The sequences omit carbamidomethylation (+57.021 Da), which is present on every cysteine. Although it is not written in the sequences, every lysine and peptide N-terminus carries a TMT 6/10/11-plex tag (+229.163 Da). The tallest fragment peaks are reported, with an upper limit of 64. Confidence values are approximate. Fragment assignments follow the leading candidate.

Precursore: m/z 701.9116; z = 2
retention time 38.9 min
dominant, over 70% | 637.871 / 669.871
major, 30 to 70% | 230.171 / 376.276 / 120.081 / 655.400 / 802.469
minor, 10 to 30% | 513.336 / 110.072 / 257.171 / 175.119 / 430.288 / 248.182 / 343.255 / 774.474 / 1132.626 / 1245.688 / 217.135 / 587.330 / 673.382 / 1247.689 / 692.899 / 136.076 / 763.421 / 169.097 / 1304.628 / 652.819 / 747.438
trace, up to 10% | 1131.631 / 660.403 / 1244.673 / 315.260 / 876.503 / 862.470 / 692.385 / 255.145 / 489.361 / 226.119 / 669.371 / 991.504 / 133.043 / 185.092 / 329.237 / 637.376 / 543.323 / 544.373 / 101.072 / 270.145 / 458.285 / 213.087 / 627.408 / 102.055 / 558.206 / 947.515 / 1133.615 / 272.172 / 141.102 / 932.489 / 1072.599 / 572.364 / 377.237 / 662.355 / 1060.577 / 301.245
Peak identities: 175.12: y1 +R, 272.17: y2 +P, 543.32: y5 +SLA, 1072.60: y10, 947.52: b7, 1131.63: b9 +LA, 255.15: y2-NH3, 692.90: precursor-H2O²⁺, 102.06: E immonium, 230.17: intact tag
Suggested sequence: TSLISESLAPR
Probability: 0.90
Modified residues: only the fixed ones | Elemental formula: C58[13C]4H108N15[15N]O20 | Calculated mass: 1401.8030 Da | Error: +4.0 ppm | Share of listed intensity explained: 15% | Cleavages seen: 5 of 10 | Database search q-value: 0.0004 | Order not shown by the fragments: S2-E6, L8-A9
Likely co-fragmented peptide: LSPQFPSEEDSFHK (3+), giving 376.28: y1, 430.29: b2, 513.34: y2, 655.40: b4, 660.40: y3, 747.44: y4, 802.47: b5, 991.50: y6, 1304.63: y9

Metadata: The origin of the sample is Rattus norvegicus. Sample details: material: adenohypophysis; multiplexed conditions: negative control and GnRH (gonadorelin) treated. Cleaved with trypsin. Recorded with HCD fragmentation (instrument: Q Exactive HF).